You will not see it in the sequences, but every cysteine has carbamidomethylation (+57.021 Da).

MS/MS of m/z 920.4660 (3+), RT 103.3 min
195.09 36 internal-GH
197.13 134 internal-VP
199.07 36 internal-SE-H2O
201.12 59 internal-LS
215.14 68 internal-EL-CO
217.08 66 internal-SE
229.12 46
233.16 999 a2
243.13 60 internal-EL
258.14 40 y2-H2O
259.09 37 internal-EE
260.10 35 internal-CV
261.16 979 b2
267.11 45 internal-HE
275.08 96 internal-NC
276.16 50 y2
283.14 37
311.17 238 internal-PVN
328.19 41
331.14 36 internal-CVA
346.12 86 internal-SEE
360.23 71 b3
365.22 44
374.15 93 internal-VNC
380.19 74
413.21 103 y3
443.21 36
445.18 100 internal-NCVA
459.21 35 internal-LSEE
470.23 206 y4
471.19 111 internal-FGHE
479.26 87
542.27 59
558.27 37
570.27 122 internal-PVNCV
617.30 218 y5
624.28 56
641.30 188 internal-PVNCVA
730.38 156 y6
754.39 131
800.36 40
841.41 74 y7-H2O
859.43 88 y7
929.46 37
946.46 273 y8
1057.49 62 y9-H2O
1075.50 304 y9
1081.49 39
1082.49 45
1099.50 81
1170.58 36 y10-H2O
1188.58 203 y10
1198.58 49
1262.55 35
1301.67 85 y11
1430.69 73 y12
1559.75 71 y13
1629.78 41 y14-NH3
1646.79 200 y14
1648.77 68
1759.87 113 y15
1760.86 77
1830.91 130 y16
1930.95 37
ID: LFVPVNCVALSEELLESELFGHEK
Confidence in the match: very high, 99%
Mods: only the fixed ones; Calculated mass: 2758.3888 Da; Bonds covered: 17 of 23; Organism: Nitrospira moscoviensis; Neutral mass: 2758.376 Da; Order taken from the database: L1-F2, P4-V8, E23-K24

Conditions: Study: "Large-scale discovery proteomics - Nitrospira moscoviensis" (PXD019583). The biological source of the sample is Nitrospira moscoviensis. Experimental condition: run type: fraction series; strain: M-1; genome: NZ_CP011801.1; material: cells; medium: NOB mineral salts medium with nitrite; setting: membrane bioreactor, steady state; extract: soluble protein fraction, high pH reversed-phase fractionated; fraction: high pH fraction 6. The proteins underwent trypsin digestion. MS used: Q Exactive.